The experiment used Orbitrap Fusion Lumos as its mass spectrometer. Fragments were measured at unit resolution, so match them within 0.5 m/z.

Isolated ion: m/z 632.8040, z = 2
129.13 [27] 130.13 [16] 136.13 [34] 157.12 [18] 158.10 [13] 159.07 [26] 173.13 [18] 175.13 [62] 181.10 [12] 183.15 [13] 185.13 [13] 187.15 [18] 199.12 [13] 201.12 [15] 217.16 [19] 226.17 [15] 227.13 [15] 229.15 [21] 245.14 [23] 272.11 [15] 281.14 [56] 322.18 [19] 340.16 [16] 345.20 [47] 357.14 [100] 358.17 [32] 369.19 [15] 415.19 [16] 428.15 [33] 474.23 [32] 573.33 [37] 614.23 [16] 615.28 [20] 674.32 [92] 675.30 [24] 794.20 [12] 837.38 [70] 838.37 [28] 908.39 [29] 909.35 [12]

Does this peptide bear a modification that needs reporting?
Yes, namely dehydration on the N-terminus.

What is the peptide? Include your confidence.
[Dehydrated]-ENMAYTVEGIR - firm

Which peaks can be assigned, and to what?
175.13: y1
345.20: y3
474.23: y4
573.33: y5
674.32: y6
837.38: y7
908.39: y8
226.17: b2
357.14: b3
428.15: b4
157.12: y1-H2O
340.16: b3-NH3
136.13: Imm-Y
358.17: b3 isotope
675.30: y6 isotope
838.37: y7 isotope
909.35: y8 isotope

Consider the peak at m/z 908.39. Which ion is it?
Peak at m/z 908.39, assigned y8: the last 8 residues (AYTVEGIR), charge 1+.

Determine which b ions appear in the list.
b2, b3 and b4.

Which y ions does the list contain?
y1, y3, y4, y5, y6, y7 and y8.